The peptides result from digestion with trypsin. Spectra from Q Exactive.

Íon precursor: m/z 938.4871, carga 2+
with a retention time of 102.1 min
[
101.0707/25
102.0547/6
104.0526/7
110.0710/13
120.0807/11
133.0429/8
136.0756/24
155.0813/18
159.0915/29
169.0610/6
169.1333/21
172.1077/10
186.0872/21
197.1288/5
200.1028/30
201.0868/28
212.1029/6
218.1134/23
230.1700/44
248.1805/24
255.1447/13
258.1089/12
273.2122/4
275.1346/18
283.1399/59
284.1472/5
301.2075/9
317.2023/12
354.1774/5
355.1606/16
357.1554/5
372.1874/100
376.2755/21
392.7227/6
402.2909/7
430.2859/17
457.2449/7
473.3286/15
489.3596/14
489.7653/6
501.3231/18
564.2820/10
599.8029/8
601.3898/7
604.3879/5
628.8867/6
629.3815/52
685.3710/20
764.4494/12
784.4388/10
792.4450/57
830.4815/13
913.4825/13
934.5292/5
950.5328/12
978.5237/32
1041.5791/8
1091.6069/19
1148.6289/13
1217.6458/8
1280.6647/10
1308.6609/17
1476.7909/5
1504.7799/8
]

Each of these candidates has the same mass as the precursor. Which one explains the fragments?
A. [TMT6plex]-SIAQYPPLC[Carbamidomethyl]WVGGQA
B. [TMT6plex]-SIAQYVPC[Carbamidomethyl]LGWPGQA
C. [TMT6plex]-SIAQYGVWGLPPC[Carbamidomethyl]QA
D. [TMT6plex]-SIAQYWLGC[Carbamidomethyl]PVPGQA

Select D ([TMT6plex]-SIAQYWLGC[Carbamidomethyl]PVPGQA). Ion types: b and y; matched: 7 for A, 9 for B, 6 for C and 13 for D.

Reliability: near certain
Interpreted peaks:
mz,ion
218.1134,y2 +QA
275.1346,y3 +G
372.1874,y4 +P
317.2023,b1 +[TMT6plex]-S
430.2859,b2 +I
501.3231,b3 +A
629.3815,b4 +Q
792.4450,b5 +Y
978.5237,b6 +W
1091.6069,b7 +L
1148.6289,b8 +G
1308.6609,b9 +C[Carbamidomethyl]
1504.7799,b11 +PV
200.1028,y2-H2O
201.0868,y2-NH3
258.1089,y3-NH3
354.1774,y4-H2O
355.1606,y4-NH3
402.2909,a2
473.3286,a3
601.3898,a4
764.4494,a5
950.5328,a6
1280.6647,a9
1476.7909,a11
155.0813,internal PG
169.1333,internal PV-CO
186.0872,internal GQ
197.1288,internal PV
283.1399,internal PGQ
101.0707,Imm-Q
133.0429,Imm-C(cam)
136.0756,Imm-Y
159.0915,Imm-W
230.1700,cleaved tag